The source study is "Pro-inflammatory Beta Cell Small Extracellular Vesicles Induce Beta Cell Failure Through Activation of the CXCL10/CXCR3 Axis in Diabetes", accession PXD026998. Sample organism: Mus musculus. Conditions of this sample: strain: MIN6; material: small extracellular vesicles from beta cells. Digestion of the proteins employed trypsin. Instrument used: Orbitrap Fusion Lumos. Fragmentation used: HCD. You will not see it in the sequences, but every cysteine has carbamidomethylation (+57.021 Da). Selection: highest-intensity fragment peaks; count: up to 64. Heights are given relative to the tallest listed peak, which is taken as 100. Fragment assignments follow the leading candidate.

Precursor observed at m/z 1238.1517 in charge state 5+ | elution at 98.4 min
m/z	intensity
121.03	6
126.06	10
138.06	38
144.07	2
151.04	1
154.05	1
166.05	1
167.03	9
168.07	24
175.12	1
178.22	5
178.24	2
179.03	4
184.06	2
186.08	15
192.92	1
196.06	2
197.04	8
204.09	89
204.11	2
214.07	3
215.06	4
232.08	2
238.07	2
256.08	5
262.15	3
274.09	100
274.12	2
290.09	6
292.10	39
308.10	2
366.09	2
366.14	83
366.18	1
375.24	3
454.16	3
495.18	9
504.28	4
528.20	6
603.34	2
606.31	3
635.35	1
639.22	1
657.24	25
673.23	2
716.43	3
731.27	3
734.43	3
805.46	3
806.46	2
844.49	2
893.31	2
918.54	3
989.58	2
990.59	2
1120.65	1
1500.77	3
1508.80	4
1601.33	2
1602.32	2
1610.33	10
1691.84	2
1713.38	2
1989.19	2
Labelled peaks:
175.12 → y1
262.15 → y2
375.24 → y3
504.28 → y4
603.34 → y5
716.43 → y6
844.49 → y7
1120.65 → y9
635.35 → b6
734.43 → b7
805.46 → b8
918.54 → b9
989.58 → b10
138.06 → HexNAc fragment oxonium
144.07 → HexNAc fragment oxonium
168.07 → HexNAc-2H2O oxonium
186.08 → HexNAc-H2O oxonium
204.09 → HexNAc oxonium
274.09 → NeuAc-H2O oxonium
292.10 → NeuAc oxonium
366.14 → HexHexNAc oxonium
528.20 → Hex2HexNAc oxonium
657.24 → HexHexNAcNeuAc oxonium
1508.80 → Y0^2
1610.33 → Y1^2
Ranking:
  VVHAVEVALATFNAESNGSYLQLVEISR with an N-glycan of about 3170 Da, composition not settled 0.90
Neutral mass: 6185.722 Da